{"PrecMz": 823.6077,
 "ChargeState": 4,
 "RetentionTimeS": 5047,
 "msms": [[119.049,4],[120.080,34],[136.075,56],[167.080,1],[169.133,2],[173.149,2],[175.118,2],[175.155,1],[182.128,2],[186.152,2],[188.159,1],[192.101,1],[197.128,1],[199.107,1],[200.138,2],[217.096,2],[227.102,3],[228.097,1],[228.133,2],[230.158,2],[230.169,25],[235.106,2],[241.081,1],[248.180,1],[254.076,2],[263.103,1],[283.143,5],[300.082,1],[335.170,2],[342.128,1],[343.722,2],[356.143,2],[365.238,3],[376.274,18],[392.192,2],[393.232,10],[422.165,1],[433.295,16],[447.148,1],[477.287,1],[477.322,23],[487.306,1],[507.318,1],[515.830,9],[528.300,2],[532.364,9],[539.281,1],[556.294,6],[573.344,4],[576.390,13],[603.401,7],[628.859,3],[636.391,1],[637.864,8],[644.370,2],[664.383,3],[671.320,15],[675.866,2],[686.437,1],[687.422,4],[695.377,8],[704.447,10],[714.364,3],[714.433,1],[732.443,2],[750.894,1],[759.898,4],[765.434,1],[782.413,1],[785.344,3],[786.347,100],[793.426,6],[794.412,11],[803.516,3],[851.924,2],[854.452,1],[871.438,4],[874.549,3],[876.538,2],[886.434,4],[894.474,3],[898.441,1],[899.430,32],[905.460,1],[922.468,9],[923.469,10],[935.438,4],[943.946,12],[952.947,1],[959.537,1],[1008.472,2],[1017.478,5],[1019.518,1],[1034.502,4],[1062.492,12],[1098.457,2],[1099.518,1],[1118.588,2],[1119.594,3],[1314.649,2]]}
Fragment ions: F immonium 120.080; Y immonium 136.075; int. VQ-CO 200.138; int. VQ 228.133; y2-H2O++ 230.158; intact tag 230.169; int. FD-CO 235.106; int. FD 263.103; y4-H2O++ 343.722; a1 365.238; y1 376.274; b1 393.232; y2 477.322; y7-NH3++ 507.318; y7++ 515.830; a2 528.300; b2 556.294; y8++ 573.344; y3 576.390; y9-H2O++ 628.859; y9++ 637.864; b3 671.320; y4-H2O 686.437; y4-NH3 687.422; y10++ 695.377; y4 704.447; y11-H2O++ 750.894; y11++ 759.898; b4 786.347; y12-H3PO4++ 794.412; y5 803.516; y13-H3PO4++ 851.924; a5 871.438; y6 874.549; b5 899.430; a6 1034.502; b6 1062.492
Leading candidate: [TMT6plex]-YYDDIYFDS[Phospho]DS[Phospho]EDEDRAVQVTK[TMT6plex] (high, 95%)
Molecular formula: C132[13C]8H207N29[15N]2O56P2 | Calculated mass: 3290.3987 Da | Precursor mass error: +0.9 ppm | Bonds covered: 17 of 21 | Precursor neutral mass: 3290.402 Da | Residues the ladder does not order: F7-S11

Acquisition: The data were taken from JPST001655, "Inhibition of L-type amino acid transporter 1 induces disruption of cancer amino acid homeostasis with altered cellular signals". The specimen is from Homo sapiens. Experimental condition: material: biliary tract cancer cells; strain: KKU-100; time: 15 min; extract: Fe(III)-IMAC phosphopeptide enrichment. Protease for the digest: trypsin. Which instrument? Q Exactive.